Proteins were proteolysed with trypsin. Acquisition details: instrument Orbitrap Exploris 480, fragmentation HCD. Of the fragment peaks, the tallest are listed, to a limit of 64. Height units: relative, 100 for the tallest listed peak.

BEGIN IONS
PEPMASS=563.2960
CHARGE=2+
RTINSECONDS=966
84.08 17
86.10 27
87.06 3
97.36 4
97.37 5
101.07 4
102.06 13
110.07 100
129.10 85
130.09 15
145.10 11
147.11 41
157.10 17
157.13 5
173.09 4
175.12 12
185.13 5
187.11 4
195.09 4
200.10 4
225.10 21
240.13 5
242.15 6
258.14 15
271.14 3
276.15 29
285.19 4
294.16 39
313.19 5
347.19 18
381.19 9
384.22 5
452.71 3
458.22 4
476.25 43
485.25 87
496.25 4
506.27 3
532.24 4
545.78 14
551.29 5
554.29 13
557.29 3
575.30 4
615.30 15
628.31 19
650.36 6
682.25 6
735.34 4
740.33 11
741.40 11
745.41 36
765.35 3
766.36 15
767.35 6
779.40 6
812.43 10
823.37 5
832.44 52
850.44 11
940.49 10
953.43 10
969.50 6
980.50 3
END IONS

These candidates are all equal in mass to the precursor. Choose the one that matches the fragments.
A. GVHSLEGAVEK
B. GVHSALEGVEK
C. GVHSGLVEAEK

C; GVHSGLVEAEK. Number of matched b and y ions: 9 for A, 9 for B and 14 for C.

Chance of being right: 99%
Assignments: 110.07 H immonium, 485.25 y9++, 129.10 a2, 832.44 y8, 476.25 y9-H2O++, 147.11 y1, 294.16 b3, 745.41 y7, 86.10 L/I immonium, 225.10 int(HS), 347.19 y3, 84.08 K-NH3 immonium, 157.10 b2, 130.09 y1-NH3, 258.14 y2-H2O, 102.06 E immonium, 554.29 precursor-H2O++, 850.44 b9, 381.19 b4, 650.36 b7, 969.50 y9, 779.40 b8, 551.29 b6, 575.30 y5, 458.22 y4-H2O, 557.29 y5-H2O
Likely also present: LAGAAISSHAAR [z=2] - 175.12 y1, 185.13 b2, 242.15 b3, 313.19 b4, 384.22 b5, 628.31 y6, 741.40 y7, 812.43 y8, 940.49 y10